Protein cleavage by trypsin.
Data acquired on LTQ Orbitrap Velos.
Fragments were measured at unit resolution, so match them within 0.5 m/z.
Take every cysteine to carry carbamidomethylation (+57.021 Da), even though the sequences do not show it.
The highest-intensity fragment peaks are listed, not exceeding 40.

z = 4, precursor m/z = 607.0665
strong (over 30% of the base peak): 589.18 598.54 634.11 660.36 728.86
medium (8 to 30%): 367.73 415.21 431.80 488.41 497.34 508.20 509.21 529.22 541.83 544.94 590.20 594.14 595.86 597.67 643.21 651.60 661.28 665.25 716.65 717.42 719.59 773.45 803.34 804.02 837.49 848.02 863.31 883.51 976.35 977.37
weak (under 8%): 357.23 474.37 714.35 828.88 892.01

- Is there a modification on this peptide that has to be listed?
  Yes. Modification list: a SILAC label on K12 and a heavy SILAC label on R21.

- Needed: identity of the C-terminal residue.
  Arginine, R.

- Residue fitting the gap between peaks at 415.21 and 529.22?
  The gap is 114.01, which matches asparagine (N), residue mass 114.04.

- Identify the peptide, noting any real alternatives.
  QLFHPEQLITGK[+4.0251]EDAANNYAR[+6.0201] [99%]

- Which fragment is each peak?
  y3 at 415.21, b8^2+ at 497.34, b4-18 at 508.20, b4-18 isotope at 509.21, y4 at 529.22, y17^3+ at 634.11, y5 at 643.21, y12^2+ at 660.36, y6 at 714.35, y19^3+ at 728.86, y14^2+ at 773.45, y15^2+ at 837.49, b7-17 at 863.31, b16^2+ at 892.01